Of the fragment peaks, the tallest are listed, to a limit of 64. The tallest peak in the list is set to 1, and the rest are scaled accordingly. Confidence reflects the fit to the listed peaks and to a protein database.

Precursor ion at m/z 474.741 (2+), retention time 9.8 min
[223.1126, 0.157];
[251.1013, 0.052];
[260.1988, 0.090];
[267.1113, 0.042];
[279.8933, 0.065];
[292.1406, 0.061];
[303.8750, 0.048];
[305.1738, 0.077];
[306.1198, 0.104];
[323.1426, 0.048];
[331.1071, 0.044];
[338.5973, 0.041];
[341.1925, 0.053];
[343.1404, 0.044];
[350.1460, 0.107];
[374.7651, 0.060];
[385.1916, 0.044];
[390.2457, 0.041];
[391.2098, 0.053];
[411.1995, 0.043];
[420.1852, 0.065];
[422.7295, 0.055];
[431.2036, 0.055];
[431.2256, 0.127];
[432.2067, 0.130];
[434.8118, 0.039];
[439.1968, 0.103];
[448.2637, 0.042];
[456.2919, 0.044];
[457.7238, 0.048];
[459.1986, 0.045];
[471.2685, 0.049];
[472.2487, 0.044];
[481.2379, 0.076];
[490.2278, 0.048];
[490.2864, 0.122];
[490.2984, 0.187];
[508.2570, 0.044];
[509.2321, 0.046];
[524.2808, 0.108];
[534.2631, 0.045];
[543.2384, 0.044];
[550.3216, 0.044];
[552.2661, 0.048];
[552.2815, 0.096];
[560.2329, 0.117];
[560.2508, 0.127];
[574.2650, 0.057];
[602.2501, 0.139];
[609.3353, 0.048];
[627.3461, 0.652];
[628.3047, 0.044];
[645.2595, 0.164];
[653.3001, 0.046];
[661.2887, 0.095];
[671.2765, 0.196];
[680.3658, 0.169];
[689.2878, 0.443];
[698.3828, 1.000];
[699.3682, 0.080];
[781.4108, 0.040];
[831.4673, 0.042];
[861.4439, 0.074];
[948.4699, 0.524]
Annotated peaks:
b2+: 251.1013
y2+: 260.1988
y5-H2O++: 305.1738
a4+: 431.2036
y7++: 431.2256
b4+: 459.1986
internal HTEI: 481.2379
y4+: 490.2864
b5+: 560.2508
y5-H2O+: 609.3353
y5+: 627.3461
a6+: 661.2887
b6-H2O+: 671.2765
y6-H2O+: 680.3658
b6+: 689.2878
y6+: 698.3828
y7+: 861.4439
ID: SYAHTEIK
Reliability: almost certain, 99%
Mods: none
Monoisotopic mass: 947.4712 Da
Explained intensity: 49%
Bonds covered: 6 of 7
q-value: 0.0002
Source protein: TonB-dependent receptor (CCNA_02048, A0A0H3C9P0)
Precursor neutral mass: 947.467 Da
Cleavage: one end was not made by the enzyme
Residues the ladder does not order: I7-K8

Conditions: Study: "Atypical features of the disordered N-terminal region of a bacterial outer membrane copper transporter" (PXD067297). Source species: Caulobacter vibrioides NA1000. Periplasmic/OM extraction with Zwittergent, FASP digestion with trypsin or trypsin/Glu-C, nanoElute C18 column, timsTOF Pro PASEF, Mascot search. The sample: strain: NA1000; medium: PYE. The proteins were cleaved with trypsin. Instrument of acquisition: timsTOF Pro.